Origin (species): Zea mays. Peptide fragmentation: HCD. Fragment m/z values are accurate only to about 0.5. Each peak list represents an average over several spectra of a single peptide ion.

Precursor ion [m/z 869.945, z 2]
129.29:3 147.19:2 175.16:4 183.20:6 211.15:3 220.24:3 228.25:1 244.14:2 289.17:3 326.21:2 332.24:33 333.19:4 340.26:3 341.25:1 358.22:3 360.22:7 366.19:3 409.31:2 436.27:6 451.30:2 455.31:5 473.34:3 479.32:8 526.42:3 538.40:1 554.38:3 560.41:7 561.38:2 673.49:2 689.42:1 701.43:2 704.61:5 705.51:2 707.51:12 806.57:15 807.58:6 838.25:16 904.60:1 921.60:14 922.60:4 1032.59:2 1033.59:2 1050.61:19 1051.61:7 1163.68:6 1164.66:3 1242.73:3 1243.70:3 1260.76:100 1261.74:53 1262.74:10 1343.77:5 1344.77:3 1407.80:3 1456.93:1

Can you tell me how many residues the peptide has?
It has 15 residues.

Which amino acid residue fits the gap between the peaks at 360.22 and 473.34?
A residue mass of 113.08, that of leucine or isoleucine (L/I), matches the observed gap of 113.12.

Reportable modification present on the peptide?
Yes, namely oxidation on M4.

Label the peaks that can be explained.
175.16  y1 +R
360.22  y3 +QG
473.34  y4 +I
560.41  y5 +S
707.51  y6 +F
806.57  y7 +V
921.60  y8 +D
1050.61  y9 +E
1163.68  y10 +I
1260.76  y11 +P
1407.80  y12 +M[+15.9949]
704.61  y12²⁺
332.24  b3 +AFL
479.32  b4 +M[+15.9949]
455.31  y4-H2O
1242.73  y11-H2O
451.30  a4
561.38  y5 M+1
807.58  y7 M+1
922.60  y8 M+1
1051.61  y9 M+1
1164.66  y10 M+1
1261.74  y11 M+1

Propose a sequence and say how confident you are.
1) AFLM[+15.9949]PIEDVFSIQGR: 99%

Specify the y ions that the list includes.
y1, y3, y4, y5, y6, y7, y8, y9, y10, y11 and y12.

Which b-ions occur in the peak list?
b3 and b4.